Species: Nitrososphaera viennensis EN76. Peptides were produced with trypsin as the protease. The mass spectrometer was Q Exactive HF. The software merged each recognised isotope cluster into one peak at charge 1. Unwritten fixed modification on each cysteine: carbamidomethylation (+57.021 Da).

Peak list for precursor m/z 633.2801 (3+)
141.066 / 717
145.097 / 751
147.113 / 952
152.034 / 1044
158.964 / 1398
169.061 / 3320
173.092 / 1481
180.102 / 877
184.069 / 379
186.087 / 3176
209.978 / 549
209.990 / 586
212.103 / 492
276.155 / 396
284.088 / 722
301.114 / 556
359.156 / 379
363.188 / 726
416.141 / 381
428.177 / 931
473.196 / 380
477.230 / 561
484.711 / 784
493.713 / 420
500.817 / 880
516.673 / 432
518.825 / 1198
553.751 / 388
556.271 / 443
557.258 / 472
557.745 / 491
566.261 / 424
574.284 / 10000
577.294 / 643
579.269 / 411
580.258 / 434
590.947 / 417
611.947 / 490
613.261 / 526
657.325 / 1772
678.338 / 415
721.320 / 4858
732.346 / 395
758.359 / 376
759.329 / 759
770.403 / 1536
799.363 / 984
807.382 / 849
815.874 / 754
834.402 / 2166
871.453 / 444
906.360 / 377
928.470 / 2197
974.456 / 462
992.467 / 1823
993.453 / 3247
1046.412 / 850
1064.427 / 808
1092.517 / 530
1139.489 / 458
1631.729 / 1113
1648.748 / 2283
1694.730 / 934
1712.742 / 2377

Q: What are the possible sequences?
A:
1) GQDDKNTM[+15.9949]GTIM[+15.9949]PNSEK | 99%

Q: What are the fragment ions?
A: y1 at 147.113, y2 at 276.155, y3 at 363.188, y4 at 477.230, y5 at 574.284, y6 at 721.320, y7 at 834.402, y9 at 992.467, y14++ at 799.363, y15 at 1712.742, b2 at 186.087, b3 at 301.114, b4 at 416.141, b7 at 759.329, b8 at 906.360, b10 at 1064.427, y3-H2O++ at 173.092, y5-H2O at 556.271, y5-NH3 at 557.258, y6-CH4SO at 657.325, y7-CH4SO at 770.403, y8-CH4SO at 871.453, y9-CH4SO at 928.470, y9-H2O at 974.456, y15-CH4SO at 1648.748, y15-H2O at 1694.730, b2-NH3 at 169.061, b3-NH3 at 284.088, b9-H2O++ at 473.196, b10-H2O at 1046.412, b11-H2O++ at 580.258, precursor-CH4SO+++ at 611.947, int. PN at 212.103, int. DDK at 359.156, int. PNSE at 428.177